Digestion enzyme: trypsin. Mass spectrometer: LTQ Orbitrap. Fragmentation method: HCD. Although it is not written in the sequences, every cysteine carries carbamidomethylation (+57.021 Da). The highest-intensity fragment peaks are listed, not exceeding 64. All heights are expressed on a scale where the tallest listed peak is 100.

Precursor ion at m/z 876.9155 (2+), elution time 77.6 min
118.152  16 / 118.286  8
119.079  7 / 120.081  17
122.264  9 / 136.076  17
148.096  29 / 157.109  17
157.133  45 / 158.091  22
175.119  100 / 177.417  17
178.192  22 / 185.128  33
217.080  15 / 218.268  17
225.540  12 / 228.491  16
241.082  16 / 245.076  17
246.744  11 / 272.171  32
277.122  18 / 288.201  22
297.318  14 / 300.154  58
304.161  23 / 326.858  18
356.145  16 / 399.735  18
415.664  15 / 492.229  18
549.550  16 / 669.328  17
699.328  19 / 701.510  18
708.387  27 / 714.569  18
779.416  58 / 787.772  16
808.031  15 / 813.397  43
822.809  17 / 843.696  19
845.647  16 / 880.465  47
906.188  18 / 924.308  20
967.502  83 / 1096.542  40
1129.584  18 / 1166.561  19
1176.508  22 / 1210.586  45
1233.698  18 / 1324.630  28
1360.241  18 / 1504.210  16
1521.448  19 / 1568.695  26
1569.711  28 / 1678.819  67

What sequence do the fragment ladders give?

A neutral mass of 1751.816 Da follows from the precursor at m/z 876.9155 with charge 2+.

y series | from C-terminus | start H2O + H+ (19.018):
y1 175.119: +156.101 = R
y2 288.201: +113.082 = L/I
y? 708.387: +420.186 = a gap of unknown composition
y? 779.416: +71.029 = A
y? 880.465: +101.049 = T
y? 967.502: +87.037 = S
y? 1096.542: +129.040 = E
y? 1210.586: +114.044 = N
y? 1324.630: +114.044 = N
y? 1568.695: +244.065 = tentatively D + E, order unknown
From the final y ion to the full peptide (MH+): 184.13 = tentatively A + L/I, order unknown

The b-ion series, read from the N-terminus, with a start of 1.007 (one proton):
b2 185.128: +184.121 = tentatively A + L/I, order unknown
b3 300.154: +115.026 = D

b 300.154 plus y 1324.630 differs from the neutral mass plus two protons by 129.05 = E

Partial sequence: {184.121}DENNESTA{420.186}LR. L stands for leucine or isoleucine, which have the same mass.

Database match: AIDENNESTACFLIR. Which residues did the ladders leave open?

AI accounts for the 184.121 gap (calc. 184.121).
C(cam)FL accounts for the 420.186 gap (calc. 420.183).
Peptide mass: 1751.815 Da (calculated).

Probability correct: 0.99
Explained peaks:
120.081  Imm-F
157.109  y1-H2O
157.133  a2
158.091  y1-NH3
175.119  y1
185.128  b2
217.080  internal ES
245.076  internal DE
288.201  y2
300.154  b3
492.229  internal ACFL
708.387  y5
779.416  y6
880.465  y7
967.502  y8
1096.542  y9
1210.586  y10
1324.630  y11
1568.695  y13
1569.711  y13 isotope